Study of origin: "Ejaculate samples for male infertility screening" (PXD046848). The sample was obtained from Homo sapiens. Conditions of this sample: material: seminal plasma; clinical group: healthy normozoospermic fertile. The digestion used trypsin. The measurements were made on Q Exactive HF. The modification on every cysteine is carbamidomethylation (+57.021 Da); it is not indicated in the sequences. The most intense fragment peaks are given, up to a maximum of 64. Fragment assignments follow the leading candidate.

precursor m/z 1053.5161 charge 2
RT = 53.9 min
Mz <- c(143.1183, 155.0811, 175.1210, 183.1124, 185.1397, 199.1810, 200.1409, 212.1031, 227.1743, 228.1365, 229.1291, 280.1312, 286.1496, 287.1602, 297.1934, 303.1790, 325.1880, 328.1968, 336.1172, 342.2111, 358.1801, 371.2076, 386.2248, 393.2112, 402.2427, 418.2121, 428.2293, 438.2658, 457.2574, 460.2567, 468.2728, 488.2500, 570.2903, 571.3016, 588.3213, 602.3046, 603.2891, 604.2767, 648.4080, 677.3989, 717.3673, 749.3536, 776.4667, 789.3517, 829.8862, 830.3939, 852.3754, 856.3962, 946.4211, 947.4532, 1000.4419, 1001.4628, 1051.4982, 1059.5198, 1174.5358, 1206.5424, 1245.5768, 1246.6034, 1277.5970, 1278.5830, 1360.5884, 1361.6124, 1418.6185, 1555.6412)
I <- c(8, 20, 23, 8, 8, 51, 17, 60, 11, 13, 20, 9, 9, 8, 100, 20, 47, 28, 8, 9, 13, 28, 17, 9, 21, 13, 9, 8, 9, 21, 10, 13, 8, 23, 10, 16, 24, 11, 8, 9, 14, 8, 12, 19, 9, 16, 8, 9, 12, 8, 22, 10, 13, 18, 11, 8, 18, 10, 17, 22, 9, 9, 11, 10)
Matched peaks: no ion series assigned
First choice: unknown
Neutral mass: 2105.018 Da